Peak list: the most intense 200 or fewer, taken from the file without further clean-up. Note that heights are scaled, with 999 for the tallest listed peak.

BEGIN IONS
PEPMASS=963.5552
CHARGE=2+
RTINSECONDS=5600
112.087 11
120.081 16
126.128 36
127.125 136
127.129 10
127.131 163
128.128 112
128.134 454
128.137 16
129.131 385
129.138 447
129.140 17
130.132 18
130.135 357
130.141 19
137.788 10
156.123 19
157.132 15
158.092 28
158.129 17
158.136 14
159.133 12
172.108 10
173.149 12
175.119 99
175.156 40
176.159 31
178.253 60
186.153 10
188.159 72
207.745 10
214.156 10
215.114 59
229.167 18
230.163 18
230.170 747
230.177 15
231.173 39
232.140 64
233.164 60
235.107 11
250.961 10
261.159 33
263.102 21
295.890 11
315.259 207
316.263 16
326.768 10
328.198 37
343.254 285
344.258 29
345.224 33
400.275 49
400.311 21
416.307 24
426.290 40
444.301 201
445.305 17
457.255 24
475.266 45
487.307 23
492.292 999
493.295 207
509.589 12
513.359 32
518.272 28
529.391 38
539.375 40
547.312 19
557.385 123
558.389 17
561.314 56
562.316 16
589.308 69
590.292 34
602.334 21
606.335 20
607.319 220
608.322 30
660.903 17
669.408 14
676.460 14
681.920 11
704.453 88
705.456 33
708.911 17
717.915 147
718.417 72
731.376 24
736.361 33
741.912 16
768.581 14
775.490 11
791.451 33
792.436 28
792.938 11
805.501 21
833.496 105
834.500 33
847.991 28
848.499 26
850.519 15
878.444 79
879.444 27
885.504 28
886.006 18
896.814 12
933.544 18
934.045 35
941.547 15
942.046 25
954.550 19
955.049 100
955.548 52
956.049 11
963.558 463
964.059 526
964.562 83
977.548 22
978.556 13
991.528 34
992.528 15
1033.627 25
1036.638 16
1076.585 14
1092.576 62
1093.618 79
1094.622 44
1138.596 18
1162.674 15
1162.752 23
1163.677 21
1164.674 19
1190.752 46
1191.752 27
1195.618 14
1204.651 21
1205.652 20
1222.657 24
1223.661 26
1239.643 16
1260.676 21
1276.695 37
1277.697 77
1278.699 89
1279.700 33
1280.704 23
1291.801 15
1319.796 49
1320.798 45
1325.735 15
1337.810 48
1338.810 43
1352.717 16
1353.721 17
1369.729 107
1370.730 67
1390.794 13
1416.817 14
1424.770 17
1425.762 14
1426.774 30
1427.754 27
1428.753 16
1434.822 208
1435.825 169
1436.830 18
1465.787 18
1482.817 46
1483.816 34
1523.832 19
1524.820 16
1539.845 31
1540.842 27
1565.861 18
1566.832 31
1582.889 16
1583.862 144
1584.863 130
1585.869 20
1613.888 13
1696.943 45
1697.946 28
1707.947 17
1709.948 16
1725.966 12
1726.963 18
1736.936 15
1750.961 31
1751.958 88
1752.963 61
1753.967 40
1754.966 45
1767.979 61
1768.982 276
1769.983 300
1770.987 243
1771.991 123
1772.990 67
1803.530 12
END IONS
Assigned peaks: 112.087 R-17 immonium, 120.081 F immonium, 126.128 tag reporter, 127.125 tag reporter, 127.129 tag reporter, 127.131 tag reporter, 128.128 tag reporter, 128.134 tag reporter, 128.137 tag reporter, 129.131 tag reporter, 129.138 tag reporter, 129.140 tag reporter, 130.132 tag reporter, 130.135 tag reporter, 130.141 tag reporter, 158.092 y(1)-17, 175.119 y(1), 215.114 y(2)-17, 230.170 intact tag, 231.173 intact tag iso1, 232.140 y(2), 233.164 internal-IF-28, 235.107 internal-N[+0.9840]F-28, 261.159 internal-IF, 263.102 internal-N[+0.9840]F, 315.259 a(1), 316.263 a(1) iso1, 328.198 y(3)-17, 343.254 b(1), 344.258 b(1) iso1, 345.224 y(3), 416.307 a(2), 426.290 b(2)-18, 444.301 b(2), 445.305 b(2) iso1, 475.266 y(4)-17, 487.307 internal-EK[+229.1629], 492.292 y(4), 493.295 y(4) iso1, 529.391 a(3), 539.375 b(3)-18, 547.312 y(7)(2+), 557.385 b(3), 558.389 b(3) iso1, 590.292 y(5)-17, 602.334 internal-K[+229.1629]EN[+0.9840], 607.319 y(5), 608.322 y(5) iso1, 676.460 a(4), 704.453 b(4), 705.456 b(4) iso1, 708.911 b(8)-18(2+), 717.915 b(8)(2+), 718.417 b(8)(2+) iso1, 731.376 internal-EK[+229.1629]EN[+0.9840], 736.361 y(6), 741.912 y(10)(2+), 791.451 b(9)(2+), 792.436 y(11)(2+), 792.938 y(11)(2+) iso1, 805.501 a(5), 833.496 b(5), 834.500 b(5) iso1, 847.991 b(10)(2+), 848.499 b(10)(2+) iso1, 954.550 parent-18(2+), 955.049 parent-17(2+), 955.548 parent-17(2+) iso1, 956.049 parent-17(2+) iso2, 963.558 parent(2+), 964.059 parent(2+) iso1, 964.562 parent(2+) iso2, 1076.585 y(7)-17, 1093.618 y(7), 1094.622 y(7) iso1, 1162.752 a(6), 1190.752 b(6), 1191.752 b(6) iso1, 1204.651 y(8)-18, 1205.652 y(8)-18 iso1, 1222.657 y(8), 1223.661 y(8) iso1, 1291.801 a(7), 1319.796 b(7), 1320.798 b(7) iso1, 1369.729 y(9), 1370.730 y(9) iso1, 1416.817 b(8)-18, 1434.822 b(8), 1435.825 b(8) iso1, 1436.830 b(8) iso2, 1465.787 y(10)-17, 1482.817 y(10), 1483.816 y(10) iso1, 1565.861 y(11)-18, 1566.832 y(11)-17, 1583.862 y(11), 1584.863 y(11) iso1, 1585.869 y(11) iso2
Peptide call: [+229.1629]-ITIFEK[+229.1629]EN[+0.9840]FIGR (firm, 99%)
Mods: a TMT 6/10/11-plex tag on the N-terminus, a TMT 6/10/11-plex tag on K6 and deamidation on N8
Calculated monoisotopic mass: 1925.1028 Da
Bonds covered: 11 of 11
From protein: Beta-crystallin A3 (CRYBA1, P11843)
Position in protein: 126-137
Protein's organism: Bos taurus
Residues whose order the peaks leave open: none

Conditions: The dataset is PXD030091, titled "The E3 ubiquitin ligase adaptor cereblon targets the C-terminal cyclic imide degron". Organisms in this study: Homo sapiens and Bos taurus. The sample: material: eye lens; extract: tryptic peptides, high-pH reversed-phase fraction; fraction: 4. For digestion, trypsin was used. Acquired on Orbitrap Fusion Lumos with HCD.